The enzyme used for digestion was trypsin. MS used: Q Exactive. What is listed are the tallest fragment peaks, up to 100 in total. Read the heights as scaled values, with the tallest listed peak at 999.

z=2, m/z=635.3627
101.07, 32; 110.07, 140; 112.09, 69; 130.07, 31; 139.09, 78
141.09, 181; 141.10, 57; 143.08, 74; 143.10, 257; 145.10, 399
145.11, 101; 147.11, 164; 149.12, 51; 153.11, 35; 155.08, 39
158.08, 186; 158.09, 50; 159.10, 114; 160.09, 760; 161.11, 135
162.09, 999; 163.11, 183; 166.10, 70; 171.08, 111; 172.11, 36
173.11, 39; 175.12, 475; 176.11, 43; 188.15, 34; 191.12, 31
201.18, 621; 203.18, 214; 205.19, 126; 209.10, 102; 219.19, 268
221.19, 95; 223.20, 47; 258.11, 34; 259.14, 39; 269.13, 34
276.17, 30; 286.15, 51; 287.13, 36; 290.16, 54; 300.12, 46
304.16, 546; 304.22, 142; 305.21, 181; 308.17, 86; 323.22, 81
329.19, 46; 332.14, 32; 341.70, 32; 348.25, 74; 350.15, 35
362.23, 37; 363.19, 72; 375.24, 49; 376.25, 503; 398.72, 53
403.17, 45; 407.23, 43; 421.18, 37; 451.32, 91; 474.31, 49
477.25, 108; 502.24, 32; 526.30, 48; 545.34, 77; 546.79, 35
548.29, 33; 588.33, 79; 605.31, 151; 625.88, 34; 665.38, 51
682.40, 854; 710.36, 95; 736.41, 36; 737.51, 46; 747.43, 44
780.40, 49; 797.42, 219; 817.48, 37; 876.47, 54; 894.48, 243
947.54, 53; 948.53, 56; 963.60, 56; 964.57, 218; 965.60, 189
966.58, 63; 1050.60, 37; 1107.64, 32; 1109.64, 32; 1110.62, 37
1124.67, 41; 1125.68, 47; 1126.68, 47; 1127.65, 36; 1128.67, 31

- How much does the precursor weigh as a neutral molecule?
  1268.711 Da, i.e. (m/z − 1.00728) × 2.

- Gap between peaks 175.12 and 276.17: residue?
  The gap equals 101.05 and corresponds to threonine (T), which has a residue mass of 101.05.

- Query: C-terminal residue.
  Arginine, written R.

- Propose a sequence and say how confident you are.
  {"[iTRAQ8plex]-APN[Deamidated]HAVVTR": "very strong"}

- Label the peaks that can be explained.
  110.07: H immonium, 112.09: R-NH3 immonium, 158.09: y1-NH3, 175.12: y1, 259.14: y2-NH3, 276.17: y2, 308.17: int. HAV, 341.70: y6(2+), 348.25: a1, 350.15: int. PN[Deamidated]H, 363.19: b4(2+), 375.24: y3, 376.25: b1, 398.72: b5(2+), 421.18: int. PN[Deamidated]HA, 474.31: y4, 545.34: y5, 588.33: b3, 665.38: y6-NH3, 682.40: y6, 780.40: y7-NH3, 797.42: y7, 876.47: y8-H2O, 894.48: y8

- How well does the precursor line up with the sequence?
  Error in ppm: -2.8 (calculated m/z 635.3645).

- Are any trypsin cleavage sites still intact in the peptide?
  It has none.